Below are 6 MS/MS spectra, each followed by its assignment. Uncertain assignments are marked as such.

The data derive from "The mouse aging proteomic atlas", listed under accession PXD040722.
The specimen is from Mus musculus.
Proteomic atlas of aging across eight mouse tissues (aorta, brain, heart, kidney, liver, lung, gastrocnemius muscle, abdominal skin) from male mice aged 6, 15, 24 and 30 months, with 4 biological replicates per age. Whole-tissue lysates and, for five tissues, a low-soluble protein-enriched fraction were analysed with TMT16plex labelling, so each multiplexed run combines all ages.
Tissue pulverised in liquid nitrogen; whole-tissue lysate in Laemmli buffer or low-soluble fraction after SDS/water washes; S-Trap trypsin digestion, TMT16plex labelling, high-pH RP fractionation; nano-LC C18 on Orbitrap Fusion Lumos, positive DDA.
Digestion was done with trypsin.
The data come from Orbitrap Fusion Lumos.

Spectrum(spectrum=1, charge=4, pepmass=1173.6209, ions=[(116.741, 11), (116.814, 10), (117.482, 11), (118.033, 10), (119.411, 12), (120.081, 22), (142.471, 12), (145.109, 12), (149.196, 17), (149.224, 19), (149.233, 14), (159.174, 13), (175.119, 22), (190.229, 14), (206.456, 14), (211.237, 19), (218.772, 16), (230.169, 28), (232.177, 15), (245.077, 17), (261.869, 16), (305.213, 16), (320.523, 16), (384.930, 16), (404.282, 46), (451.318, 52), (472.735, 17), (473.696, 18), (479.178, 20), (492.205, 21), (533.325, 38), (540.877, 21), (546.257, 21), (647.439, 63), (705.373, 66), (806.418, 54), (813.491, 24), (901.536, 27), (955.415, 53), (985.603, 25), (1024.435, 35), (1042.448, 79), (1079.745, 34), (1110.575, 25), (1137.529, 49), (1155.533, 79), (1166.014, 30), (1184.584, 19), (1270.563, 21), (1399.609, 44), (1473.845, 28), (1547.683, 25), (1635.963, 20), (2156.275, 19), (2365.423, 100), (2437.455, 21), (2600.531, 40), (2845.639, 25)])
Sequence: [+304.2071]-VEGDTC[+45.9877]SLN[+0.9840]EFSITGSTYAPIGEVQK[+304.2071]DDK[+304.2071]PVK[+304.2071] - good; else [+304.2071]-VEGDTC[+45.9877]SLNEFSITGSTYAPIGEVQ[+0.9840]K[+304.2071]DDK[+304.2071]PVK[+304.2071] - speculative
Neutral mass: 4690.454 Da
Interpreted peaks (best match): 2365.42 y13 | 1155.53 b8 | 1042.45 b7 | 705.37 b4 | 647.44 y3 | 806.42 b5 | 955.42 b6 | 451.32 y1 | 1137.53 b8-H2O | 404.28 b1 | 1399.61 b10 | 533.33 b2 | 1024.44 b7-H2O | 1079.75 y4 | 120.08 immonium F | 1270.56 b9 | 479.18 int(N[+0.9840]EFS) | 245.08 int(N[+0.9840]E) | 305.21 cleaved tag

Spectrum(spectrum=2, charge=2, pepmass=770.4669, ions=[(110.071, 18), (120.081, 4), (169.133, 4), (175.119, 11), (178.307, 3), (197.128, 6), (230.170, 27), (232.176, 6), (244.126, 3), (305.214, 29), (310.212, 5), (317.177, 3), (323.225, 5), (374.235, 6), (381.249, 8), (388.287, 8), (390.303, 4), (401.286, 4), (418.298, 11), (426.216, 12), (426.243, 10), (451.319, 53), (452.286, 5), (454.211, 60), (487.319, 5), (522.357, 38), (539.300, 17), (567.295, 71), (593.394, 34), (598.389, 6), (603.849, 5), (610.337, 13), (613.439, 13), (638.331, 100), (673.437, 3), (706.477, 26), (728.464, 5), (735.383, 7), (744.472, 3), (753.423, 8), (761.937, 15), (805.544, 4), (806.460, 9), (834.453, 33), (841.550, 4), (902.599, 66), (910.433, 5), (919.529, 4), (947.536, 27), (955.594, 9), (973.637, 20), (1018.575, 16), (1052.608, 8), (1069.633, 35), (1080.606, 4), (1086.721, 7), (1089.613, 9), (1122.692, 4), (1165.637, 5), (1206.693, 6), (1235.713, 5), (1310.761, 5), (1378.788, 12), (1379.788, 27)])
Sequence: [+304.2071]-C[+45.9877]IAPVLAAK[+304.2071] - good
Neutral mass: 1538.919 Da
Interpreted peaks: 638.33 b3 | 567.30 b2 | 902.60 y6 | 454.21 b1 | 451.32 y1 | 522.36 y2 | 593.39 y3 | 834.45 b5 | 305.21 cleaved tag | 947.54 b6 | 706.48 y4 | 973.64 y7 | 539.30 a2 | 1018.58 b7 | 610.34 a3 | 426.22 a1 | 806.46 a5 | 1089.61 b8 | 381.25 int(IAPV) | 735.38 b4 | 1086.72 y8 | 197.13 int(PV) | 487.32 y7²⁺ | 452.29 int(PVLAA) | 310.21 int(PVL) | 169.13 int(PV-CO) | 805.54 y5

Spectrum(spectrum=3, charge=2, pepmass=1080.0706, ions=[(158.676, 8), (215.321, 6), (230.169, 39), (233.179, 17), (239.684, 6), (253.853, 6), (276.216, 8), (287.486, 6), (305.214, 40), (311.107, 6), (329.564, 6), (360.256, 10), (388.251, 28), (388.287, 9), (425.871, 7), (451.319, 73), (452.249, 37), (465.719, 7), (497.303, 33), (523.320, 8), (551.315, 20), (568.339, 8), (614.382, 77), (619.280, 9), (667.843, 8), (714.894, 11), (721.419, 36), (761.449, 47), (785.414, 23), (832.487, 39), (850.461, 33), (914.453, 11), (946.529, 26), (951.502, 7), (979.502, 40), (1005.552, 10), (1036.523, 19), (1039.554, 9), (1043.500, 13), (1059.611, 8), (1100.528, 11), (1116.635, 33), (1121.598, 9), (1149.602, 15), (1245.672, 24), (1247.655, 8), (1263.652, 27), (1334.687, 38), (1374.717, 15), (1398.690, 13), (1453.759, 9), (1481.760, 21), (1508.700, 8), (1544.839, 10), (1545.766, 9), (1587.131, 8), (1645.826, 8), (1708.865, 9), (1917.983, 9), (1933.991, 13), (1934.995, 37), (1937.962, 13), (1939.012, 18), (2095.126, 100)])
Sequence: [TMTpro]-M[Oxidation]YK[Acetyl]EEGLNAFYK[TMTpro] - good
Precursor error: +0.0 ppm
Bonds covered: 10 of 11
Neutral mass: 2158.127 Da
Interpreted peaks: 614.38 y2 | 451.32 y1 | 761.45 y3 | 305.21 cleaved tag | 979.50 b5-CH4SO | 832.49 y4 | 1334.69 b9-CH4SO | 452.25 b1 | 721.42 b3-CH4SO | 850.46 b4-CH4SO | 1116.64 y7 | 1263.65 b8-CH4SO | 946.53 y5 | 1245.67 y8 | 785.41 b3 | 1481.76 b10-CH4SO | 551.32 b2-CH4SO | 1036.52 b6-CH4SO | 1374.72 y9 | 1149.60 b7-CH4SO | 1043.50 b5 | 1398.69 b9 | 1100.53 b6 | 914.45 b4 | 1545.77 b10 | 1059.61 y6

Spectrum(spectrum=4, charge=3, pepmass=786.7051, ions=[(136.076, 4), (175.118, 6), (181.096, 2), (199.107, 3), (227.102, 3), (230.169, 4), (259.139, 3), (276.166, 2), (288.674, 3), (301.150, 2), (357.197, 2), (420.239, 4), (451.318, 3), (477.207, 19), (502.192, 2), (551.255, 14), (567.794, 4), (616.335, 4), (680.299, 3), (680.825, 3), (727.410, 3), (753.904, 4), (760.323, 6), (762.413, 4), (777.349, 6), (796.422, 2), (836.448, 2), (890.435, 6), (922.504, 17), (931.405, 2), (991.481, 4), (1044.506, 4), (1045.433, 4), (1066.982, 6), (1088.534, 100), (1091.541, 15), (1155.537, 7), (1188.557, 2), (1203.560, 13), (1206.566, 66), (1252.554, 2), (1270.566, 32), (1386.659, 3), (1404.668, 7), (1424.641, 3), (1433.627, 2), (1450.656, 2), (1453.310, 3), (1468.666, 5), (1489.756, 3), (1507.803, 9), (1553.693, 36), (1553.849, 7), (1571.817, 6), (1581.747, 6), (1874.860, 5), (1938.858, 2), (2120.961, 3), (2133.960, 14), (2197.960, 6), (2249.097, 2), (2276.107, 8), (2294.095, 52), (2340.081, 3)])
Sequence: [TMTpro]-DRGPM[Oxidation]YDDPTLPEGW[Dioxidation]TR - fair; else [TMTpro]-DRGP[Oxidation]MYDDPTLPEGW[Dioxidation]TR - speculative
Neutral mass: 2357.093 Da
Interpreted peaks (best match): 1088.53 y9 | 1206.57 b8-CH4SO | 1270.57 b8 | 477.21 y3-NH3 | 1091.54 b7-CH4SO | 551.26 y4 | 1203.56 y10 | 1155.54 b7 | 1404.67 b10-CH4SO | 175.12 y1 | 760.32 y6-NH3 | 1581.75 b11 | 890.44 y7 | 777.35 y6 | 1874.86 y16-CH4SO | 1468.67 b10 | 616.34 b3-NH3 | 991.48 y8 | 420.24 b1 | 136.08 immonium Y | 680.30 y5 | 227.10 int(PE) | 199.11 int(PT) | 259.14 y2-NH3 | 288.67 b2²⁺ | 1450.66 b10-H2O | 1938.86 y16 | 1252.55 b8-H2O | 502.19 int(PEGW[Dioxidation]) | 181.10 int(PT-H2O) | 357.20 b4-NH3²⁺ | 276.17 y2

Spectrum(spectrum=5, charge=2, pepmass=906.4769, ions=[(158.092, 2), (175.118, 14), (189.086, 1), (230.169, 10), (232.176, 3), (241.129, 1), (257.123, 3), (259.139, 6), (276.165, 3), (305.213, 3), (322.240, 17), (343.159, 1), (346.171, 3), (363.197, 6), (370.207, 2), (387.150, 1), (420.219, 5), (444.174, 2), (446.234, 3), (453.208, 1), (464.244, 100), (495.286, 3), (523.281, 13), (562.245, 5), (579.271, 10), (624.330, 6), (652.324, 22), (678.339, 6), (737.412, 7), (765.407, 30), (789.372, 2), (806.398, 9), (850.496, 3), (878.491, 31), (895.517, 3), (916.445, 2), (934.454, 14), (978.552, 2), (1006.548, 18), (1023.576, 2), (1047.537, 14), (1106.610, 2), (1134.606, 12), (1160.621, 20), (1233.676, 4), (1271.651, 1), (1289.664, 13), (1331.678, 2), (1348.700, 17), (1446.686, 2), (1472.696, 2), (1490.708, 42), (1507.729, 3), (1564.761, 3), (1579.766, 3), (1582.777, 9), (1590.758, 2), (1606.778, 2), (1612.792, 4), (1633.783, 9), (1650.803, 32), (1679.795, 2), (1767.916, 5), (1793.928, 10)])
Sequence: [TMTpro]-W[Dioxidation]ELLQQVDTSTR - good
Precursor error: +0.4 ppm
Bonds covered: 11 of 11
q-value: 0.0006
Neutral mass: 1810.939 Da
Interpreted peaks: 464.24 y4 | 878.49 b4 | 765.41 b3 | 652.32 b2 | 1160.62 y10 | 1006.55 b5 | 1348.70 b8 | 1047.54 y9 | 175.12 y1 | 934.45 y8 | 1289.66 y11 | 523.28 b1 | 1134.61 b6 | 579.27 y5 | 806.40 y7 | 737.41 a3 | 259.14 y2-NH3 | 678.34 y6 | 363.20 y3 | 624.33 a2 | 562.25 y5-NH3 | 1233.68 b7 | 276.17 y2 | 446.23 y4-H2O | 305.21 cleaved tag | 495.29 a1 | 346.17 y3-NH3 | 257.12 int(QQ) | 850.50 a4 | 916.45 y8-H2O | 158.09 y1-NH3 | 978.55 a5 | 789.37 y7-NH3 | 1106.61 a6 | 1331.68 b8-NH3 | 370.21 int(LQQ) | 1271.65 y11-H2O | 189.09 int(TS) | 343.16 int(QVD)

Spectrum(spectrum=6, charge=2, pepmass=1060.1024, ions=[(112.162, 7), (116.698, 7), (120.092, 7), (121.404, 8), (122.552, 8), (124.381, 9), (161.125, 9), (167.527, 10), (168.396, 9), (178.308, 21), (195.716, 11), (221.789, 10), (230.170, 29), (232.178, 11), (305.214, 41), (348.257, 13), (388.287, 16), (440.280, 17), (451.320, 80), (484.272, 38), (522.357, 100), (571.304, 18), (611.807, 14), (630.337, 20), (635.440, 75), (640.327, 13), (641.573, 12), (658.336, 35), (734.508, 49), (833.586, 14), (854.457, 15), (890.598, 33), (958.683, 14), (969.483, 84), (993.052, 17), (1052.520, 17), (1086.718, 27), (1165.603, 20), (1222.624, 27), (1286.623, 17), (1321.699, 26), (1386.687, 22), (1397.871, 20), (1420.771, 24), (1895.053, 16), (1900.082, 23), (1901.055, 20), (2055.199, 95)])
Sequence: unidentified
Neutral mass: 2118.190 Da